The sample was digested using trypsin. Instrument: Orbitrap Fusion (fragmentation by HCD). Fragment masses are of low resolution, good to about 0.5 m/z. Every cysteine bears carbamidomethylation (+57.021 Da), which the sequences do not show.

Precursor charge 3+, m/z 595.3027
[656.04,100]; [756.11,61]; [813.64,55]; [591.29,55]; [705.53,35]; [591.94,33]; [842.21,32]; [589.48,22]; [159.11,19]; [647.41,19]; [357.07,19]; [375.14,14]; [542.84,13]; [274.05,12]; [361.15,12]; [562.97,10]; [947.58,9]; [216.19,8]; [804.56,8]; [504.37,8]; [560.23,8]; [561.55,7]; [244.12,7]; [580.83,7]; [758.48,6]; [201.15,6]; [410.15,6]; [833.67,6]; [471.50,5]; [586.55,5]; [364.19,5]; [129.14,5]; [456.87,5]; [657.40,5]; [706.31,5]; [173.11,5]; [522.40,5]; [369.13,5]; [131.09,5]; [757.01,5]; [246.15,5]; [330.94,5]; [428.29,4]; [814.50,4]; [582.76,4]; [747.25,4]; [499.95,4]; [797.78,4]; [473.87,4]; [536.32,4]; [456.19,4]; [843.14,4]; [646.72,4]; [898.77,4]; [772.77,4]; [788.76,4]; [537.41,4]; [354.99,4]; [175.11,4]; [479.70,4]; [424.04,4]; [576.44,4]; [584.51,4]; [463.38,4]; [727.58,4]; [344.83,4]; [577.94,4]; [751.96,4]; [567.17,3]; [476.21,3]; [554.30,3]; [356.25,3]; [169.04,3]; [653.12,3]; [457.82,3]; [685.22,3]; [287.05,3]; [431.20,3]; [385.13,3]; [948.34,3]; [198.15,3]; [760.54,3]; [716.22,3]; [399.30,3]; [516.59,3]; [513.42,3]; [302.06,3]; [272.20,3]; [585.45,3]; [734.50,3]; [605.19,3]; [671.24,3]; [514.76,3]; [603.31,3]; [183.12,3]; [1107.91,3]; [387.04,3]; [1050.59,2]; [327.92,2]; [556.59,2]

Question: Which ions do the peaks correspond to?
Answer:
175.11 → y1 +R
361.15 → y3 +GE
476.21 → y4 +D
562.97 → y10 2+
656.04 → y12 2+ +EG
705.53 → y13 2+ +V
756.11 → y14 2+ +T
813.64 → y15 2+ +D
842.21 → y16 2+ +G
159.11 → b2 +TG
274.05 → b3 +D
375.14 → b4 +T
603.31 → b6 +VE
357.07 → b4-H2O
456.19 → b5-H2O
131.09 → a2
591.29 → y11 2+ or b12 2+
589.48 → parent-H2O 3+

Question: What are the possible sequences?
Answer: TGDTVEGPIRGPKDGER - 99%

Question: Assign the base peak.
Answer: The ion y12 2+ accounts for m/z 656.04: the last 12 residues (EGPIRGPKDGER), charge 2+.

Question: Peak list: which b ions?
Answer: b2, b3, b4 and b6.

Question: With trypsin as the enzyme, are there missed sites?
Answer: 2, on the C-terminal side of R10 and K13.

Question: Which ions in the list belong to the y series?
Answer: y1, y3, y4, y10, y12, y13, y14, y15 and y16.